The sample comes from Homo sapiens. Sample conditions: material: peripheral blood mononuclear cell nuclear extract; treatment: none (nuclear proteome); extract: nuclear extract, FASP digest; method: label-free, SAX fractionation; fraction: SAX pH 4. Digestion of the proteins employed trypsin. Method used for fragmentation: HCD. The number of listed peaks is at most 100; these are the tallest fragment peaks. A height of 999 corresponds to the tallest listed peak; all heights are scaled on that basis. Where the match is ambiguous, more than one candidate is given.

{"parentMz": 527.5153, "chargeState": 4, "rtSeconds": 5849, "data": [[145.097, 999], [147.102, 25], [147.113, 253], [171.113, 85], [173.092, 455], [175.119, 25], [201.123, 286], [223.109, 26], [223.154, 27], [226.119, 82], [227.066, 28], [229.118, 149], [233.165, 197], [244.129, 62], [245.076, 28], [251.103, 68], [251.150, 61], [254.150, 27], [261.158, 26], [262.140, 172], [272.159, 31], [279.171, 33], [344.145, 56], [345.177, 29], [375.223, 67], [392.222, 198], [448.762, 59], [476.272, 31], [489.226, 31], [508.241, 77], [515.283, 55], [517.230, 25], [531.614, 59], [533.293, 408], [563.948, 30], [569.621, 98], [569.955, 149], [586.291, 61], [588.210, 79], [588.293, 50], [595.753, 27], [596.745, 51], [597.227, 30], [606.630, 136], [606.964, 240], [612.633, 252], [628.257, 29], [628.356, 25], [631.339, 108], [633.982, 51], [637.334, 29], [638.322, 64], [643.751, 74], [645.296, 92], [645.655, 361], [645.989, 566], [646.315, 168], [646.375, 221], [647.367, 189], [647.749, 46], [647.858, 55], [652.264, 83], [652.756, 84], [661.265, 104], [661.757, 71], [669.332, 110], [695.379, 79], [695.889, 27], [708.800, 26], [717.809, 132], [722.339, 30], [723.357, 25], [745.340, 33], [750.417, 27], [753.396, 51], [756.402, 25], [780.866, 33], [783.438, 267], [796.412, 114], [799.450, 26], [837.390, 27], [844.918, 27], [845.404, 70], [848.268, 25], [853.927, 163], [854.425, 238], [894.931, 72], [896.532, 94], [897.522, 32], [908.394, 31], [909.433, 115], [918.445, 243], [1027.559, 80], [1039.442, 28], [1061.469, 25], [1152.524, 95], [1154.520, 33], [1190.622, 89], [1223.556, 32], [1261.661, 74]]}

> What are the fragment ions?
{"147.11": "y1", "262.14": "y2", "375.22": "y3", "476.27": "y4", "533.29": "y5", "646.38": "y6", "783.44": "y7", "392.22": "y7++", "448.76": "y8++", "1027.56": "y9", "1190.62": "y10", "1261.66": "y11", "631.34": "y11++", "695.38": "y12++", "796.41": "y14++", "853.93": "y15++", "569.62": "y15+++", "918.45": "y16++", "612.63": "y16+++", "645.66": "y17+++", "669.33": "y18+++", "173.09": "b2", "272.16": "b3", "244.13": "y2-H2O", "515.28": "y5-H2O", "844.92": "y15-H2O++", "845.40": "y15-NH3++", "909.43": "y16-H2O++", "254.15": "b3-H2O", "722.34": "b13-H2O++", "145.10": "a2", "171.11": "int(AV)", "201.12": "int(VE-CO)", "223.15": "int(LH-CO)", "227.07": "int(ED-H2O)", "229.12": "int(VE)", "245.08": "int(ED)", "251.15": "int(LH)", "344.15": "int(VED)", "569.96": "y15+++ isotope", "645.99": "y17+++ isotope", "854.43": "y15++ isotope"}

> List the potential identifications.
TAVEDSDKAYMLHIGTLDK - 0.99

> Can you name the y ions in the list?
y1, y2, y3, y4, y5, y6, y7, y8, y9, y10, y11, y12, y14, y15, y16, y17 and y18.

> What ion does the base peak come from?
For m/z 145.097, the assignment is a2: the first 2 residues (TA), charge 1+, minus CO.

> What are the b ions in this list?
b2 and b3.

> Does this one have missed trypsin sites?
Cleavage was missed after K8, for a total of 1.